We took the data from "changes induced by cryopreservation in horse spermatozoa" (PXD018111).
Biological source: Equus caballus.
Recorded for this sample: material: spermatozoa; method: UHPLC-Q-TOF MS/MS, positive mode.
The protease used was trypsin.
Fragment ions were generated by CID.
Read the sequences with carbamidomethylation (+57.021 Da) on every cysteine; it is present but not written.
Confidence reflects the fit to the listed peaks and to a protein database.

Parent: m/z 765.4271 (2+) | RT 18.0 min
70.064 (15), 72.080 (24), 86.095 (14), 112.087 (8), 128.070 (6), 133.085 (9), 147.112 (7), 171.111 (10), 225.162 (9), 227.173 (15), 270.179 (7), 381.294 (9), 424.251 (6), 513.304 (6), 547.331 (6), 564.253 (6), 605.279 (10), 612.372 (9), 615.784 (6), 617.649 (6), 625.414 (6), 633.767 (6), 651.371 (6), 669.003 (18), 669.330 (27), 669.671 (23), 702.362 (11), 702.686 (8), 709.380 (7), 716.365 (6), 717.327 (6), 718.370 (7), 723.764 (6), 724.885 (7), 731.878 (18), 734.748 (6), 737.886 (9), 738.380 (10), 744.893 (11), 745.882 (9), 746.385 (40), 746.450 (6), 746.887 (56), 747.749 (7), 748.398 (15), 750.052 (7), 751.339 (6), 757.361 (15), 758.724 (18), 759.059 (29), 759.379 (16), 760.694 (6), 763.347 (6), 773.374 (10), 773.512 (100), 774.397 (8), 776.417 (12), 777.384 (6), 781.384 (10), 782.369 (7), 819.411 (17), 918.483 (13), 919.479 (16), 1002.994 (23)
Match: IISQAVVTIQACAR
Confidence: 90%
Not ruled out: nothing close
Formula: C65H116N20O20S | Theoretical neutral mass: 1528.8395 Da | Mass error: +0.1 ppm | Bond coverage: 6 of 13
Fragment annotation:
70.064 15 ?
72.080 24 imm(V)
86.095 14 imm(L/I)
112.087 8 imm(R-NH3)
128.070 6 ?
133.085 9 ?
147.112 7 ?
171.111 10 ?
225.162 9 ?
227.173 15 b2
270.179 7 ?
381.294 9 ?
424.251 6 b4-H2O
513.304 6 b5
547.331 6 ?
564.253 6 ?
605.279 10 y5
612.372 9 b6
615.784 6 ?
617.649 6 ?
625.414 6 ?
633.767 6 ?
651.371 6 ?
669.003 18 ?
669.330 27 ?
669.671 23 ?
702.362 11 ?
702.686 8 ?
709.380 7 ?
716.365 6 ?
717.327 6 ?
718.370 7 y6
723.764 6 ?
724.885 7 ?
731.878 18 ?
734.748 6 ?
737.886 9 ?
738.380 10 ?
744.893 11 ?
745.882 9 ?
746.385 40 ?
746.450 6 ?
746.887 56 ?
747.749 7 ?
748.398 15 ?
750.052 7 ?
751.339 6 ?
757.361 15 ?
758.724 18 ?
759.059 29 ?
759.379 16 ?
760.694 6 ?
763.347 6 ?
773.374 10 ?
773.512 100 ?
774.397 8 ?
776.417 12 ?
777.384 6 ?
781.384 10 ?
782.369 7 ?
819.411 17 y7
918.483 13 y8
919.479 16 ?
1002.994 23 ?